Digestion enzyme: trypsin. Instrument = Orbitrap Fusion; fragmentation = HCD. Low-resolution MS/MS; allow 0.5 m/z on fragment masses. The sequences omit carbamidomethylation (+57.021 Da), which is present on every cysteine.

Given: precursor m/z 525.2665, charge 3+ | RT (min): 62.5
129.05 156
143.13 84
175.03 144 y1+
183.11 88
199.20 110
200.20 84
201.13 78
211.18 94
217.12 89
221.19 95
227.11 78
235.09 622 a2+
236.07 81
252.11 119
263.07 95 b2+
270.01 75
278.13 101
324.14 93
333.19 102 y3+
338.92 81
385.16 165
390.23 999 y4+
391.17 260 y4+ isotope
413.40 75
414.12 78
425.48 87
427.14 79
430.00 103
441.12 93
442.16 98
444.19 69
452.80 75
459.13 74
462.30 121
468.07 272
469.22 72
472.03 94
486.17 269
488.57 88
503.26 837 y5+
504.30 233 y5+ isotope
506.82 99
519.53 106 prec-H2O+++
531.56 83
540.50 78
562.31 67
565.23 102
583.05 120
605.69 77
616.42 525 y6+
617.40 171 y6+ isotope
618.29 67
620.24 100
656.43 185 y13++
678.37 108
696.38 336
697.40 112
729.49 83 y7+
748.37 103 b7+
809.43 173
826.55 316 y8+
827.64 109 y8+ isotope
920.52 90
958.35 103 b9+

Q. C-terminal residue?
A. Arginine, R.

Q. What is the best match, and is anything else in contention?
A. DFPGDDTPIIIGSAR
Match probability: 99%

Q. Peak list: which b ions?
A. b2, b7 and b9.

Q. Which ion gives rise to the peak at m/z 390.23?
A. What appears at m/z 390.23 is y4+, namely the last 4 residues (GSAR), charge 1+.

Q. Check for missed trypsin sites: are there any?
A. Zero missed sites.

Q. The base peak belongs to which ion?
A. The peak at m/z 390.23 is the ion y4+, which here means the last 4 residues (GSAR), charge 1+.